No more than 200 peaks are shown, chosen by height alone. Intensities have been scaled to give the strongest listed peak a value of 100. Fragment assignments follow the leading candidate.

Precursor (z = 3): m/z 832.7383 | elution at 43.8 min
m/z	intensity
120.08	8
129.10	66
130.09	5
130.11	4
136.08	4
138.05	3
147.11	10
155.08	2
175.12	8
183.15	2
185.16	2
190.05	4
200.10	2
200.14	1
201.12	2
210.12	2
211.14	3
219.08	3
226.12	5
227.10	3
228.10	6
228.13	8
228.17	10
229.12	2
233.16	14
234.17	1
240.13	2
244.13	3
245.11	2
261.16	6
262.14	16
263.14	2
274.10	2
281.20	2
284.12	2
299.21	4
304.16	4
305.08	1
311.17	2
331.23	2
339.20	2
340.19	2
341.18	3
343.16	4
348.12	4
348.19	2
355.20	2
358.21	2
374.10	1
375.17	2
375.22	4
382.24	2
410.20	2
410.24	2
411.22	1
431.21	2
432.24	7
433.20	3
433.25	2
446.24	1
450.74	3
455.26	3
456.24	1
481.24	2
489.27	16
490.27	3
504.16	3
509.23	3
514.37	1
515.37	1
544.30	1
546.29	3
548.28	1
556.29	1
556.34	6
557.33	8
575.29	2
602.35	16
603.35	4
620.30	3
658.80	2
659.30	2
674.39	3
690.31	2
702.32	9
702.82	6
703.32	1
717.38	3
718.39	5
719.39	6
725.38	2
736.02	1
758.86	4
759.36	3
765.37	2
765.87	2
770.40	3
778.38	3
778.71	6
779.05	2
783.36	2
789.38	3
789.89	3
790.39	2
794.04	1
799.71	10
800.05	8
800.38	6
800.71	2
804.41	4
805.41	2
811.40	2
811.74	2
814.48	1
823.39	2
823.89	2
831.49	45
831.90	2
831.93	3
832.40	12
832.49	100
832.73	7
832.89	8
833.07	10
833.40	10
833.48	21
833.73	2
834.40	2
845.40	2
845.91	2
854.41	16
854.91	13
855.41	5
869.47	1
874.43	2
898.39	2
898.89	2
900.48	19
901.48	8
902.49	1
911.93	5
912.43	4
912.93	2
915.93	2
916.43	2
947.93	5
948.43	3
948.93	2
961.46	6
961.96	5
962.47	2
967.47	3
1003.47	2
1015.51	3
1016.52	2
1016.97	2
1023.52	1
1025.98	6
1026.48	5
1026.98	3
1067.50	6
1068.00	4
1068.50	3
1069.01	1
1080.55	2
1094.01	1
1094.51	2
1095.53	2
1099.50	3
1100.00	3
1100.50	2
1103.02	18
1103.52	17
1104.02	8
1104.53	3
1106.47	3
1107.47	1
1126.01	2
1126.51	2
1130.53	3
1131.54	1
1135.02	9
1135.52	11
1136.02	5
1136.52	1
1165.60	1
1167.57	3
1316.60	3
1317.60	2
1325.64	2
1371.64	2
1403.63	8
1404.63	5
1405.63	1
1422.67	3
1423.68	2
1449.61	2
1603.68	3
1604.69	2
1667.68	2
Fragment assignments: 129.10 y1-H2O, 130.09 y1-NH3, 130.11 y1-H2O isotope, 136.08 imm Y, 147.11 y1, 211.14 b2-NH3, 228.13 IGG internal, 228.17 b2, 244.13 y2-H2O, 245.11 y2-NH3, 262.14 y2, 263.14 y2 isotope, 281.20 b3-H2O, 299.21 b3, 343.16 DIGG internal, 348.12 AM[Oxidation]E internal, 375.22 y3, 382.24 b4-CH4SO, 432.24 y4, 433.25 y4 isotope, 446.24 b4, 489.27 y5, 490.27 y5 isotope, 575.29 b5, 602.35 y6, 603.35 y6 isotope, 717.38 y7, 725.38 b7-CH4SO, 765.37 b13++, 765.87 b13++ isotope, 789.38 b7, 789.89 y14++, 790.39 y14++ isotope, 799.71 y21+++, 800.05 y21+++ isotope, 800.38 y21+++ 2nd isotope, 800.71 y21+++ 3rd isotope, 804.41 y8, 805.41 y8 isotope, 811.40 precursor-CH4SO+++, 811.74 precursor-CH4SO+++ isotope, 832.73 precursor+++, 833.07 precursor+++ isotope, 833.40 precursor+++ 2nd isotope, 833.73 precursor+++ 3rd isotope, 845.40 y15-H2O++, 845.91 y15-H2O++ isotope, 854.41 y15++, 854.91 y15++ isotope, 855.41 y15++ 2nd isotope, 911.93 y16++, 912.43 y16++ isotope, 912.93 y16++ 2nd isotope, 947.93 b16++, 948.43 b16++ isotope, 948.93 b16++ 2nd isotope, 961.46 y17++, 961.96 y17++ isotope, 962.47 y17++ 2nd isotope, 967.47 y9, 1016.97 y18-H2O++, 1025.98 y18++, 1026.48 y18++ isotope, 1026.98 y18++ 2nd isotope, 1067.50 y19-CH4SO++, 1068.00 y19-CH4SO++ isotope, 1068.50 y19-CH4SO++ 2nd isotope, 1069.01 y19-CH4SO++ 3rd isotope, 1099.50 y19++, 1100.00 y19++ isotope, 1100.50 y19++ 2nd isotope, 1103.02 y20-CH4SO++, 1103.52 y20-CH4SO++ isotope, 1104.02 y20-CH4SO++ 2nd isotope, 1104.53 y20-CH4SO++ 3rd isotope, 1126.01 y20-H2O++, 1126.51 y20-H2O++ isotope, 1135.02 y20++, 1135.52 y20++ isotope, 1136.02 y20++ 2nd isotope, 1136.52 y20++ 3rd isotope, 1422.67 y13, 1423.68 y13 isotope
Top hit: VKAM[Oxidation]EVDERPTEQYSDIGGLDK
Confidence: 99%
Close rivals: none found
Modified residues: oxidation on M4 | Elemental formula: C105H170N28O40S | Monoisotopic mass: 2495.1850 Da | Protein: 26S proteasome regulatory subunit 6A (PSMC3, P17980) | Protein positions: 172-193 | Species: Homo sapiens | Residues whose order the peaks leave open: P10-Q13

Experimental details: Taxonomy: Homo sapiens. Sample conditions: clinical group: histologically normal; time: fetal; material: liver; extract: basic reversed-phase peptide fractionation; method: basic reversed-phase fractionation, LTQ Orbitrap Elite; fraction: 34. The proteins underwent trypsin digestion. For these spectra the fragmentation method was HCD.